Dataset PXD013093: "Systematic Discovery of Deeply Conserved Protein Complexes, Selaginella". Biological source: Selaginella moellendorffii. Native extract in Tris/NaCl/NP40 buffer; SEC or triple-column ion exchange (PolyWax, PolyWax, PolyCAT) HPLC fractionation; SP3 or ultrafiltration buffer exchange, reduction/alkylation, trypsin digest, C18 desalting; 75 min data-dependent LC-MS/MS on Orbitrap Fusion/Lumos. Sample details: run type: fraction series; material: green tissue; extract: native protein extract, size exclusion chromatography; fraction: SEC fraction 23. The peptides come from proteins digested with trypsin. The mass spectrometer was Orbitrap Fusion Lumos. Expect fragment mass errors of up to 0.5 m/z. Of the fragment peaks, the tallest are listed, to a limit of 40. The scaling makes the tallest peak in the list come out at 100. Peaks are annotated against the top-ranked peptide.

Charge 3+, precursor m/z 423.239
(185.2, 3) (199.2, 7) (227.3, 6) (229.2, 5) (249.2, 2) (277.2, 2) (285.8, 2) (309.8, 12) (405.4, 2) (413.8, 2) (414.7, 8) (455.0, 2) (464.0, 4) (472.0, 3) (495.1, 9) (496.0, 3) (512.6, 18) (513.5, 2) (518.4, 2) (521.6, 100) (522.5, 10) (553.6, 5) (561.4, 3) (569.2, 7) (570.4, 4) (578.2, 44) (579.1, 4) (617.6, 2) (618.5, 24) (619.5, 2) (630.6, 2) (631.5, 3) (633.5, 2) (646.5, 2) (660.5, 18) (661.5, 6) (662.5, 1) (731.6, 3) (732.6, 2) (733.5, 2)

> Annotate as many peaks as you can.
521.6 y10^2+, 578.2 y11^2+, 512.6 y10-H2O^2+ or y10-NH3^2+, 199.2 a2, 227.3 b2, 464.0 y9^2+, 561.4 b11^2+, 518.4 y5

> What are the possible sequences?
ILDAHTVQVSGK
Certainty: 90%

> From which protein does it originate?
Glutathione reductase (SELMODRAFT_266942, D8R400), residues 133 to 144; the same sequence is also encoded elsewhere (other genes: 1).